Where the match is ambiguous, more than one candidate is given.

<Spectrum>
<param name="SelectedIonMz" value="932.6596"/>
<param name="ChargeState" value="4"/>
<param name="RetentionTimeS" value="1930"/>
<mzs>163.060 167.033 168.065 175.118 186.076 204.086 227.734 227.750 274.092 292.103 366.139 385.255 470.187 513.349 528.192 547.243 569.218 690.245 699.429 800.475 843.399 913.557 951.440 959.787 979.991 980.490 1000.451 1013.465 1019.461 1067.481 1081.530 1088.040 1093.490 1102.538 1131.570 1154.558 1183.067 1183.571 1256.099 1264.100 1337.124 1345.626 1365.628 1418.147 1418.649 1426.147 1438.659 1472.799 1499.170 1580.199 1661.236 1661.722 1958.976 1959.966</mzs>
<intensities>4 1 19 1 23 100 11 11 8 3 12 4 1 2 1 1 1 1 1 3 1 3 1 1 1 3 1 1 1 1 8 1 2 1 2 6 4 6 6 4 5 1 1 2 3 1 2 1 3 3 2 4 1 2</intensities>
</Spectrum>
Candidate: GEGNETNNMVITWKPLR carrying about 1769 Da of N-glycan of unsettled composition
Reliability: probable
Neutral mass: 3726.609 Da
Annotation: ox HexNAc-2H2O = 168.065, y1 = 175.118, ox HexNAc-H2O = 186.076, ox HexNAc = 204.086, ox HexHexNAc = 366.139, y3 = 385.255, y4 = 513.349, ox Hex2HexNAc = 528.192, y5 = 699.429, y6 = 800.475, y7 = 913.557, Y0^2+ = 979.991, Y1^2+ = 1081.530, Y1+Fuc^2+ = 1154.558, Y2^2+ = 1183.067, Y2^2+ 13C = 1183.571, Y2+Fuc^2+ = 1256.099, Y3^2+ = 1264.100, Y5^2+ = 1426.147, y12 = 1472.799, Y0 = 1958.976, Y0 13C = 1959.966

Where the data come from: Protease for the digest: trypsin. Fragmentation method: HCD.